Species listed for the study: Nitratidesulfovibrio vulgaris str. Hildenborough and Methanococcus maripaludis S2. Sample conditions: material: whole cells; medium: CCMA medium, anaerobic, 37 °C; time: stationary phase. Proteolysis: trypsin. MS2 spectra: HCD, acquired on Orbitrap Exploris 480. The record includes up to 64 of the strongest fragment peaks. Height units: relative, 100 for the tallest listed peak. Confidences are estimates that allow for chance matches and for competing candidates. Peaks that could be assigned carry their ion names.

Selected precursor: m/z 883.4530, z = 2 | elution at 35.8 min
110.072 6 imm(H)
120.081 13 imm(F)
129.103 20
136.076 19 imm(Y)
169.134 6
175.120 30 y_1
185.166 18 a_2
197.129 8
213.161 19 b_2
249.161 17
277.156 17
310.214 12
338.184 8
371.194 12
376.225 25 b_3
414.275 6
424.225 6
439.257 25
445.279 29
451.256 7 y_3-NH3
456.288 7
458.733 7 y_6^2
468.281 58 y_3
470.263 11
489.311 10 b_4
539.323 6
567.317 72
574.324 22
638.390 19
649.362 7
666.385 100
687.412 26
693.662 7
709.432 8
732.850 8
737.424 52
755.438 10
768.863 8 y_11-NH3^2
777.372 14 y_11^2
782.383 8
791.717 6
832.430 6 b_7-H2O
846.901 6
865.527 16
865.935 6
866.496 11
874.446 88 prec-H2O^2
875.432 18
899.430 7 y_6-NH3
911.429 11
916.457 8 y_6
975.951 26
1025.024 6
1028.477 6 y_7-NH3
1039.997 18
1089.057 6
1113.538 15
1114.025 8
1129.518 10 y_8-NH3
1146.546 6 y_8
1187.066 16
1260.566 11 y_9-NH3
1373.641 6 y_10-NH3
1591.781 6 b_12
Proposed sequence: VIYLMTEWFDHRR (0.99)
Calculated monoisotopic mass: 1764.8770 Da
Mass error: +8.2 ppm
Explained intensity: 36%
Protein match: CTP synthase (pyrG, Q72BL2)
Location: 414-426
Protein's organism: Nitratidesulfovibrio vulgaris
Observed mass: 1764.891 Da
Residues the ladder does not order: V1-I2, T6-E7, W8-D10, H11-R12